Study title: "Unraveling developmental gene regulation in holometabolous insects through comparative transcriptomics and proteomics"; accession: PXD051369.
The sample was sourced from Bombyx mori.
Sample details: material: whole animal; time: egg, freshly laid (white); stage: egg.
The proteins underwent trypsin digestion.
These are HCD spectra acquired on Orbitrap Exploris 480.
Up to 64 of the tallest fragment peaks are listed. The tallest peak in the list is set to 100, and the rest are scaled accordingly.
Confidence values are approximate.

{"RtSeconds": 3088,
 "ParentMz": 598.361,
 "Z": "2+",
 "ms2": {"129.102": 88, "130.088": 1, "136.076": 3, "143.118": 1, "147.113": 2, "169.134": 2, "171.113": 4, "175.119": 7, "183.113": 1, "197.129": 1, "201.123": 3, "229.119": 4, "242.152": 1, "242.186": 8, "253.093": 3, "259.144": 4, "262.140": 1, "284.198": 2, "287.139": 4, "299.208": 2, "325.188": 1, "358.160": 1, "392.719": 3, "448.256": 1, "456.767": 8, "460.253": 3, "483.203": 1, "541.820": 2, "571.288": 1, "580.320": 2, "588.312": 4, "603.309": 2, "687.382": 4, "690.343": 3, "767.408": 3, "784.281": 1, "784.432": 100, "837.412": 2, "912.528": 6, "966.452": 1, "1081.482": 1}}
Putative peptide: LGLKPVQGVER
Certainty: 0.99
Mods: none | Calculated mass: 1194.7085 Da | Share of listed intensity explained: 57% | Taxon: Bombyx mori | Order not shown by the fragments: G8-E10
Annotated peaks: y(1) = 175.12, y(4) = 460.25, y(5) = 588.31, y(6) = 687.38, y(7) = 784.43, y(7)++ = 392.72, y(8) = 912.53, y(8)++ = 456.77, y(10)++ = 541.82, b(2) = 171.11, b(3) = 284.20, y(2)-NH3 = 287.14, y(5)-NH3 = 571.29, y(7)-NH3 = 767.41, y(8)-NH3++ = 448.26, a(2) = 143.12, internal-PV-CO = 169.13, internal-PV = 197.13, internal-LK = 242.19, internal-GLK = 299.21, internal-PVQ = 325.19
Probably mixed in: LDEFSGANVDK [z=2] - y(1) = 147.11, b(2) = 229.12, y(2) = 262.14, b(3) = 358.16, y(6) = 603.31, y(7) = 690.34, y(8) = 837.41, y(9) = 966.45, y(10) = 1081.48